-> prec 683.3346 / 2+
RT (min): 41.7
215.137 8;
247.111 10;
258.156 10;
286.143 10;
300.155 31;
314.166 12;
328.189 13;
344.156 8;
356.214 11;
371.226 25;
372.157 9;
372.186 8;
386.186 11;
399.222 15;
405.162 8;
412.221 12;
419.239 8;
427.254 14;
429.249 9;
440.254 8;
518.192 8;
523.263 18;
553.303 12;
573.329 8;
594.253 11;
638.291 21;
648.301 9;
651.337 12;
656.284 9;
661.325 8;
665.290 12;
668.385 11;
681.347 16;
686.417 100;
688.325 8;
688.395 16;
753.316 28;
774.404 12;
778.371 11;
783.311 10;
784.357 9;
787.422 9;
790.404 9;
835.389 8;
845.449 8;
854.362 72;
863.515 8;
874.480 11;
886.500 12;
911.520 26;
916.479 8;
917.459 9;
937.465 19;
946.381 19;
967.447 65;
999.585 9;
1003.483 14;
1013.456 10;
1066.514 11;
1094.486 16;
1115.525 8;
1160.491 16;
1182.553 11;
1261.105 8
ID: LADVLTDDSNFR 0.99
Modifications: none | Elemental formula: C58H92N16O22 | Calculated monoisotopic mass: 1364.6572 Da | Precursor error: -1.9 ppm | Explained intensity: 31% | Bond coverage: 6 of 11 | Neutral mass: 1364.655 Da | Order not shown by the fragments: L1-D3, S9-R12
Peak identities: y4 (523.26) | y5 (638.29) | y6 (753.32) | y7 (854.36) | y8 (967.45) | y9 (1066.51) | b3 (300.16) | b4 (399.22) | a4 (371.23) | int. DVL (328.19)

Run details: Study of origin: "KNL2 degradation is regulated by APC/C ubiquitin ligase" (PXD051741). Origin (species): Arabidopsis thaliana. Sample details: extract: IgG bead affinity purification, in-gel tryptic digest. Enzyme used for proteolysis: trypsin. Acquired on maXis.